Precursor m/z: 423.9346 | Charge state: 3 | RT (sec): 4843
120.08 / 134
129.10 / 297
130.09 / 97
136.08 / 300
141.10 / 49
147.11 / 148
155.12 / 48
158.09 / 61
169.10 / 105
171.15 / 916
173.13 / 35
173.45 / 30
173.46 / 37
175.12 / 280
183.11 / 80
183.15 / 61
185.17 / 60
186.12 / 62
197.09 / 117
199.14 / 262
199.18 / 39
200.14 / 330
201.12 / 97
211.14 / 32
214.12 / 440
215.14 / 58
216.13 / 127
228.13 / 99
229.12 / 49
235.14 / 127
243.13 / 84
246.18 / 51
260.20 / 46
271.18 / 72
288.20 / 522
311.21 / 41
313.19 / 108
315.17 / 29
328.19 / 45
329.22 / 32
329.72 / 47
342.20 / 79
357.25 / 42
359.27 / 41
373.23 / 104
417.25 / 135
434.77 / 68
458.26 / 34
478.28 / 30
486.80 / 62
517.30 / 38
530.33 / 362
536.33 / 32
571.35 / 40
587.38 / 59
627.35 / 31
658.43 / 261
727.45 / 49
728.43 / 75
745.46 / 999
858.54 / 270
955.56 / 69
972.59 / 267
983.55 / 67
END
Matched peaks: 158.09 [y1-NH3], 171.15 [a2], 173.13 [internal IS-CO], 175.12 [y1], 183.11 [internal IS-H2O], 186.12 [internal VN-CO], 199.14 [b2], 200.14 [internal NI-CO], 201.12 [internal IS], 214.12 [internal VN], 215.14 [internal LE-CO], 216.13 [internal SK], 228.13 [internal NI], 243.13 [internal LE], 271.18 [y2-NH3], 288.20 [y2], 311.21 [internal ISK-H2O], 313.19 [internal VVN], 315.17 [internal NIS], 329.22 [internal ISK], 329.72 [y5 2+], 373.23 [y6 2+], 417.25 [y3], 458.26 [internal SKLE], 478.28 [y8-NH3 2+], 486.80 [y8 2+], 530.33 [y4], 536.33 [y9 2+], 658.43 [y5], 727.45 [y6-H2O], 728.43 [y6-NH3], 745.46 [y6], 858.54 [y7], 955.56 [y8-NH3], 972.59 [y8]
Rank 1: VVVNISKLEIR
Estimated probability: 99%
Other contenders: -
Modified residues: none
Elemental formula: C57H104N16O16
Calculated monoisotopic mass: 1268.7816 Da
Intensity explained: 74%
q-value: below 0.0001

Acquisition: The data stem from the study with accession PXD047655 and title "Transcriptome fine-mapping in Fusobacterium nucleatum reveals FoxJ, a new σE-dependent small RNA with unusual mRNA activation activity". Species: Fusobacterium nucleatum subsp. nucleatum ATCC 23726. The peptides result from digestion with trypsin. Mass spectrometer Orbitrap Fusion, fragmentation HCD.